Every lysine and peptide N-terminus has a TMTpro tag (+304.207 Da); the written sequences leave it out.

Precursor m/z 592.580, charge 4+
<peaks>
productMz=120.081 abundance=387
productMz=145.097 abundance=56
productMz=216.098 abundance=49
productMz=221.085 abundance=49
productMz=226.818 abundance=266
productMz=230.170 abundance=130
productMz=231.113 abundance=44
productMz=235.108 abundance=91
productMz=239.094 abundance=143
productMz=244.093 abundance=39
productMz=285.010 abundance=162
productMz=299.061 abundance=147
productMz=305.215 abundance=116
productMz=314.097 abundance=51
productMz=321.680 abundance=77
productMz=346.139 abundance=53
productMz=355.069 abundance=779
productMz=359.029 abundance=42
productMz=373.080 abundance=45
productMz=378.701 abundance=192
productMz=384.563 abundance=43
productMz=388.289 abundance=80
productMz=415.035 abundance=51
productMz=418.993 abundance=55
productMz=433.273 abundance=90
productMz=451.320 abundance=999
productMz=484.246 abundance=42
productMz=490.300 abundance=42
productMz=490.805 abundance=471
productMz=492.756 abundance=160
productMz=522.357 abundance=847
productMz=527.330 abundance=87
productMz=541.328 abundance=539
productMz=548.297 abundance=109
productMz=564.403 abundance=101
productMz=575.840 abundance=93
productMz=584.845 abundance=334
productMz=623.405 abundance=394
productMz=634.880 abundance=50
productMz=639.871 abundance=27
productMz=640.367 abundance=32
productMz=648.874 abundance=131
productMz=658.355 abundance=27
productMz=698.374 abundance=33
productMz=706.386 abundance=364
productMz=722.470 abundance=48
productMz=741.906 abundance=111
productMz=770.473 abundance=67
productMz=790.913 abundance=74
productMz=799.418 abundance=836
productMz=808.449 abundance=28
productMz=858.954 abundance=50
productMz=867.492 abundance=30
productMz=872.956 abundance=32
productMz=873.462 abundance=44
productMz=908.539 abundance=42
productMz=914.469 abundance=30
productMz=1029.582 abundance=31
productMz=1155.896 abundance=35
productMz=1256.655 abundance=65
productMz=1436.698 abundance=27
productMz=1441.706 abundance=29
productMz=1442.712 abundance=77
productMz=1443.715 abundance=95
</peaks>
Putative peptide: QDKTSQDADFTAK
Probability correct: 0.99
Other possibilities: none
Modified residues: only the fixed ones
Formula: C84[13C]21H170N20[15N]6O34
Calculated mass: 2366.2899 Da
Share of listed intensity explained: 63%
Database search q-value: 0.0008
Labelled peaks: y1 (451.320) | y2 (522.357) | y3 (623.405) | y4 (770.473) | b1 (433.273) | b2 (548.297) | b3++ (490.805) | b4++ (541.328) | b5++ (584.845) | b6++ (648.874) | b7++ (706.386) | b8++ (741.906) | b9++ (799.418) | b10++ (872.956) | y5-H2O (867.492) | b5-H2O++ (575.840) | b6-H2O++ (639.871) | b9-NH3++ (790.913) | b11-H2O++ (914.469) | int SQ (216.098) | int QD (244.093) | immonium F (120.081) | intact tag (305.215) | b6-H2O++ isotope (640.367) | b10++ isotope (873.462)

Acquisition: The proteins had been digested by trypsin. Instrument of acquisition: Orbitrap Fusion Lumos.